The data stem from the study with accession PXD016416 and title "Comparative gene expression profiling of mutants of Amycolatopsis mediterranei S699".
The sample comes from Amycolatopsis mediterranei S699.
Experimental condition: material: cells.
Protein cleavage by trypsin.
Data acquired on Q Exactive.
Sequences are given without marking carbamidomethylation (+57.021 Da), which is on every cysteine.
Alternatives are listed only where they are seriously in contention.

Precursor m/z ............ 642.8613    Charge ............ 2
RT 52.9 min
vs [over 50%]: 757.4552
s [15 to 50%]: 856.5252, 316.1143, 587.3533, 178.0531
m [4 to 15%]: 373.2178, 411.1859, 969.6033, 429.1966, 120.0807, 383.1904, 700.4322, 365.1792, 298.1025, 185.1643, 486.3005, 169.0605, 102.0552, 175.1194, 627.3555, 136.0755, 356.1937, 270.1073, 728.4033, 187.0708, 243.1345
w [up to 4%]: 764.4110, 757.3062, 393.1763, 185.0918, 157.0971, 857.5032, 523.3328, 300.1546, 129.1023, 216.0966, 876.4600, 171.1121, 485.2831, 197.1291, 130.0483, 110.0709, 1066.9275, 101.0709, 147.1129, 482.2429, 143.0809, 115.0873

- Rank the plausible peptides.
  EGELVGLTLPTR
Estimated probability: 0.99

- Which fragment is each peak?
  757.4552: y7
856.5252: y8
316.1143: b3
587.3533: y5
373.2178: y3
411.1859: b4-18
969.6033: y9
429.1966: b4
700.4322: y6
298.1025: b3-18
486.3005: y4
169.0605: b2-18
102.0552: a1
175.1194: y1
356.1937: y3-17
187.0708: b2
243.1345: internal EL
157.0971: internal VG
300.1546: internal GEL
129.1023: internal VG-28
171.1121: internal GL